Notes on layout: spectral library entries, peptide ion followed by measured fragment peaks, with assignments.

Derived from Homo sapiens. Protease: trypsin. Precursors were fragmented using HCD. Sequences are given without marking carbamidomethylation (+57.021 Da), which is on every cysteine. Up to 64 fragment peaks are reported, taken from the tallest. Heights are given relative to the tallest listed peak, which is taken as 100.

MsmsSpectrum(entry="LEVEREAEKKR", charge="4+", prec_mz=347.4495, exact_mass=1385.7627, mass_to_charge=[101.071,102.055,104.053,110.072,112.087,115.087,120.081,128.107,129.067,129.102,130.086,136.076,137.104,137.116,143.118,147.112,155.081,155.128,158.093,171.112,173.129,175.119,183.113,185.128,187.145,197.129,198.075,200.103,201.124,207.645,215.139,216.159,243.135,274.942,279.174,303.178,303.214,305.164,316.199,329.203,344.414,376.187,377.196,382.219,386.205,413.225,415.700,419.231,422.208,424.709,425.234,431.311,458.765,459.212,489.279,490.282,514.283,514.781,523.292,560.350,572.822,590.323,591.328,625.298], intensity=[12,30,6,12,6,6,11,7,8,41,6,7,7,29,10,10,6,13,10,6,28,51,16,13,6,7,10,6,30,7,22,10,6,6,7,6,11,7,8,10,6,7,14,66,7,14,6,100,6,8,55,5,8,14,15,35,7,9,30,7,8,6,26,6], assignment=["","E immonium","","","R-NH3 immonium","","","","","","","","","","","","","","y(1)-NH3","","","y(1)","","","","","","","","y(3)-NH3++","a(2)","y(3)++","b(2)","","","","y(2)","","y(5)++","","","","","y(9)+++","","","","","","","y(10)+++","y(3)","y(7)++","","","","y(8)-H2O++","y(8)-NH3++","y(8)++","y(4)","y(9)++","","",""])
Est. probability: 99%

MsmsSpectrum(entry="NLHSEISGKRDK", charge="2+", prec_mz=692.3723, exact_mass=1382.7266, mass_to_charge=[110.072,129.102,138.066,156.077,183.113,200.140,204.135,225.098,228.135,251.151,263.068,281.079,319.162,330.156,347.183,348.167,354.141,365.193,366.176,418.240,448.221,452.225,467.226,505.755,510.278,514.760,561.293,561.803,562.296,563.256,569.802,576.295,578.807,581.268,603.356,610.807,619.317,626.341,628.323,635.348,640.339,644.354,646.800,647.302,665.845,666.341,674.346,674.853,683.365,683.860,690.389,694.351,803.473,873.441,891.453,914.510,932.516,1001.540,1002.522,1019.548,1028.510,1102.540,1138.593,1156.607], intensity=[47,3,4,2,4,26,2,10,4,5,6,7,4,2,23,4,3,34,2,4,4,8,2,10,2,20,2,5,6,6,36,2,100,10,9,7,14,4,28,12,9,5,5,5,3,7,2,17,33,44,26,5,21,2,13,3,31,7,6,100,4,12,3,28], assignment=["H immonium","y(1)-H2O","","","","a(2)","","int(HS)","b(2)","int(LH)","","","","","b(3)-H2O","b(3)-NH3","int(HSE)","b(3)","","y(3)","","b(4)","int(LHSE)","","y(9)++","","","b(10)++","","b(5)-H2O","y(10)-H2O++","","y(10)++","b(5)","y(5)","b(11)-NH3++","b(11)++","y(11)-H2O++","","y(11)++","","","","","","","","","precursor-H2O++","precursor-NH3++","y(6)","b(6)","y(7)","","","y(8)-H2O","y(8)","y(9)-H2O","y(9)-NH3","y(9)","","","y(10)-H2O","y(10)"])
Est. probability: 99%

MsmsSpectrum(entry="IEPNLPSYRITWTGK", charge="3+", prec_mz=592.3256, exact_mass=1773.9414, mass_to_charge=[102.056,115.087,120.081,129.103,130.066,130.087,136.076,147.113,159.092,167.082,173.129,184.109,186.125,197.129,200.140,201.124,204.135,212.104,215.140,228.135,243.135,280.166,297.193,305.183,307.178,323.136,325.188,491.263,505.940,508.316,511.614,511.948,556.302,595.822,596.320,604.827,661.369,706.852,709.877,718.391,718.892,723.878,757.912,758.407,766.918,767.419,787.881,822.434,822.936,823.422,1024.563,1042.571,1062.536,1080.549,1111.596,1190.636,1191.636,1192.625,1208.647,1228.646,1229.667,1321.732,1329.689,1330.699], intensity=[8,2,3,15,7,8,9,13,5,9,18,9,5,3,11,3,20,100,81,3,41,3,4,14,3,12,28,5,12,2,46,48,5,4,5,72,25,3,4,22,22,3,2,7,65,77,7,4,4,2,2,3,3,5,4,3,4,2,44,3,2,4,2,2], assignment=["E immonium","","","y(1)-H2O","","y(1)-NH3","Y immonium","y(1)","W immonium","","","int(PN-CO)","y(2)-H2O","","int(NL-CO)","","y(2)","int(PN)","a(2)","int(NL)","b(2)","","","y(3)","","","int(PNL)","y(4)","","","y(13)+++","y(13)+++ iso1","y(9)++","y(10)-H2O++","y(10)-NH3++","y(10)++","y(11)++","","y(12)-NH3++","y(12)++","y(12)++ iso1","","y(13)-H2O++","y(13)-NH3++","y(13)++","y(13)++ iso1","","y(14)-H2O++","y(14)-H2O++ iso1","","y(8)","","","","y(9)","y(10)-H2O","y(10)-H2O iso1","","y(10)","","","y(11)","",""])
Est. probability: 99%

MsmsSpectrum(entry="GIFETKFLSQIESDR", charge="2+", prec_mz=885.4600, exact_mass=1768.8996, mass_to_charge=[110.065,113.287,114.719,115.087,115.501,116.070,120.081,129.103,136.076,143.119,171.113,175.119,185.129,187.072,212.139,213.087,217.137,230.150,231.099,249.124,273.159,277.118,282.096,299.881,318.184,323.172,360.156,377.180,378.167,393.140,435.190,506.223,530.268,548.271,619.310,747.358,805.425,823.438,834.396,947.483,1094.555,1222.650,1323.703,1324.680,1453.767], intensity=[3,4,3,3,3,3,100,54,11,27,8,66,5,5,7,9,9,28,5,11,11,52,6,5,22,7,13,34,23,6,7,23,6,10,12,23,8,22,80,98,92,36,13,10,8], assignment=["","","","","","","F immonium","","","a(2)","b(2)","y(1)","","","int(TK-H2O)","int(ET-H2O)","","int(TK)","int(ET)","int(FE-CO)","","int(FE)","","","b(3)","","y(3)-NH3","y(3)","int(FET)","","","y(4)","b(5)-H2O","b(5)","y(5)","y(6)","b(7)-H2O","b(7)","y(7)","y(8)","y(9)","y(10)","y(11)","",""])
Est. probability: 99%